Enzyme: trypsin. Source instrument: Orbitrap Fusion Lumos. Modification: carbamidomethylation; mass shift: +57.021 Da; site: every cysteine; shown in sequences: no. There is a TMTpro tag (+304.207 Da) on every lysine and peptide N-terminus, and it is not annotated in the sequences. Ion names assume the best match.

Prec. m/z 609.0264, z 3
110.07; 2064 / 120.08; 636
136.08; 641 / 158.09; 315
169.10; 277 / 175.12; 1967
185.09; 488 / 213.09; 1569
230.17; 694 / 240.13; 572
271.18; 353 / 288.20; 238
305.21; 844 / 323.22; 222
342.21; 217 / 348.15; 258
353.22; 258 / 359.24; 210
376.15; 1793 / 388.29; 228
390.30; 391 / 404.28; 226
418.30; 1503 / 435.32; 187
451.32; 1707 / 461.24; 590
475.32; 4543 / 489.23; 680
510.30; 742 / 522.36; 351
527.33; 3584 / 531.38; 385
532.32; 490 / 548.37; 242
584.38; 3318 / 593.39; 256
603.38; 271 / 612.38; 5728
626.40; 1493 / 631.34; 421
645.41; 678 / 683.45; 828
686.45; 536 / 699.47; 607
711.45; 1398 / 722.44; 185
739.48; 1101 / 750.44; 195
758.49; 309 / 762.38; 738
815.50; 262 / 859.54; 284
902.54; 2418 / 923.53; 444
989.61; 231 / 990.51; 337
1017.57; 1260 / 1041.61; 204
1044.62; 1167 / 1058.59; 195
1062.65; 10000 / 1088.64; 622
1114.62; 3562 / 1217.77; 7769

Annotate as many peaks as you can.
y1 (175.12), y2 (288.20), y3 (359.24), y5 (527.33), y6 (626.40), y7 (739.48), y8 (902.54), y9 (1017.57), y10 (1114.62), b1 (418.30), b2 (475.32), b3 (612.38), b4 (711.45), b6 (923.53), y1-NH3 (158.09), y2-NH3 (271.18), y3-NH3 (342.21), y5-NH3 (510.30), a1 (390.30), a3 (584.38), a4 (683.45), internal-PA (169.10), internal-PD-CO (185.09), internal-PD (213.09), internal-PAA (240.13), internal-PAAL (353.22), internal-PDY (376.15), internal-PDYL (489.23), imm H (110.07), imm Y (136.08), whole tag (305.21)

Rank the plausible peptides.
1. LGHVPDYLVPAALR (confident, 99%)

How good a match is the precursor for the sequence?
Since the calculated m/z is 609.0267, the error works out to -0.5 ppm.

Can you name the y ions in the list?
y1, y2, y3, y5, y6, y7, y8, y9 and y10.

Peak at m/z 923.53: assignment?
m/z 923.53 is due to b6, that is, the first 6 residues (LGHVPD), charge 1+.